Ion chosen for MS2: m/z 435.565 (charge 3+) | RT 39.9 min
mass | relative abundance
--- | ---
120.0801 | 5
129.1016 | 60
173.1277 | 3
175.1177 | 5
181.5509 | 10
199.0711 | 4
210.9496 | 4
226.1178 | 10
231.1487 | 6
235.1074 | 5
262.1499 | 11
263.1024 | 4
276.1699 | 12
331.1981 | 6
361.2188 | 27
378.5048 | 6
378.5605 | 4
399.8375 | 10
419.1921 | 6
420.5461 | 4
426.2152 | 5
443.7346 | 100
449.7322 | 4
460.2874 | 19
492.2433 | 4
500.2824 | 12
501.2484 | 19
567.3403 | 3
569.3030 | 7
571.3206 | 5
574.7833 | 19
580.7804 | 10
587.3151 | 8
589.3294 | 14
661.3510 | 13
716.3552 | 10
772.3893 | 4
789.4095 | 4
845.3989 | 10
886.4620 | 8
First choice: RITESEEVVSR
Confidence: 99%
Runners-up: none close
PTMs: none
Matched intensity: 27%
From protein: Prelamin-A/C (Lmna, P48678)
Organism: Mus musculus
Termini: one end was not made by the enzyme
Residues the ladder does not order: R1-E4
Peak assignments: y(1) at 175.1177, y(2) at 262.1499, y(3) at 361.2188, y(4) at 460.2874, b(4) at 500.2824, b(5)-H2O at 569.3030, y(5)-H2O at 571.3206, b(5) at 587.3151, y(5) at 589.3294, b(6) at 716.3552, b(7) at 845.3989

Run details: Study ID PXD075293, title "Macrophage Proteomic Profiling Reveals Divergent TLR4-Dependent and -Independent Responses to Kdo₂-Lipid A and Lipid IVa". This one is from Mus musculus. Recorded for this sample: strain: immortalized bone-marrow-derived macrophages (iBMDM); material: cells; genotype: wild type; treatment: Pam3CSK4 priming then transfected Kdo2-lipid A (double stimulation); time: 6 h priming then 24 h transfection. The peptides come from proteins digested with trypsin. Acquisition: HCD on LTQ Orbitrap Elite.